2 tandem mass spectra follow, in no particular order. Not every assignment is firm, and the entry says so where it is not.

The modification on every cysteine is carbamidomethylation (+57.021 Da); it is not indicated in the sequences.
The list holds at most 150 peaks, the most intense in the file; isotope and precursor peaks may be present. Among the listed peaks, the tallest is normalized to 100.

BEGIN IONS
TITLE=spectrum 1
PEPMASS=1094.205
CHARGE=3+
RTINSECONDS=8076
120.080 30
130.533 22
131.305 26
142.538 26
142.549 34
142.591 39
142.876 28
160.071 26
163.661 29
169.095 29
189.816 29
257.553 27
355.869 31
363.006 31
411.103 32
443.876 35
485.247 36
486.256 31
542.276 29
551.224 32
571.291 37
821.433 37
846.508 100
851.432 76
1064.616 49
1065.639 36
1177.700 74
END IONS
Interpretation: NTQNLLHMPYGCGEQNM[Oxidation]VLFAPNIYVLK
Reliability: 0.45
Other possibilities: NTQNLLHM[Oxidation]PYGCGEQNMVLFAPNIYVLK, 0.15; none of these, 0.40
These differ only in where the modification sits.
Observed mass: 3279.593 Da
What each peak is, assuming the first:
- imm F, 120.08
- b5, 571.29
- b7, 821.43
- y7, 846.51
- y9, 1064.62
- y10, 1177.70

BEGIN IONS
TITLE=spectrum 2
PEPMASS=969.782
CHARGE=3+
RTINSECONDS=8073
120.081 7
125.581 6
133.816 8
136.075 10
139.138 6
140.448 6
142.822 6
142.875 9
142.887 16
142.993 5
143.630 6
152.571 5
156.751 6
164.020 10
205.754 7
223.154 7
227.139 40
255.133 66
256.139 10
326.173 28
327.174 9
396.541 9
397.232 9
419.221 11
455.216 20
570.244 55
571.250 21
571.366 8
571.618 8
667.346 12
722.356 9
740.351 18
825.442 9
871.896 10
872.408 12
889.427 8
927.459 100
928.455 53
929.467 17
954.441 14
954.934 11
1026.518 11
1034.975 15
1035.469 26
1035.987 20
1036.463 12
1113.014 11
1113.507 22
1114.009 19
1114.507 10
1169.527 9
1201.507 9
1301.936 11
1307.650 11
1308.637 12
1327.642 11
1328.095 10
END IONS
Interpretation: [Delta:H(2)C(2)]-VEAEDLGVYYCFQGSHVPYTFGGGTK
Reliability: 0.90
Mods: an acetaldehyde adduct on the N-terminus; Bond coverage: 13 of 25; Observed mass: 2906.324 Da
What each peak is:
- imm F, 120.08
- imm Y, 136.08
- a2, 227.14
- b2, 255.13
- b2 iso1, 256.14
- b3, 326.17
- b3 iso1, 327.17
- y5, 419.22
- b4, 455.22
- b5, 570.24
- b5 iso1, 571.25
- y7, 667.35
- b7, 740.35
- y16^2, 871.90
- y9, 927.46
- y9 iso1, 928.46
- y9 iso2, 929.47
- y10, 1026.52
- y18^2, 1034.98
- y18^2 iso1, 1035.47
- y20^2, 1113.01
- y20^2 iso1, 1113.51
- y20^2 iso2, 1114.01
- y20^2 iso3, 1114.51
- y13, 1307.65

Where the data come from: The enzyme used for digestion was trypsin. MS2 spectra: HCD, acquired on Orbitrap Fusion.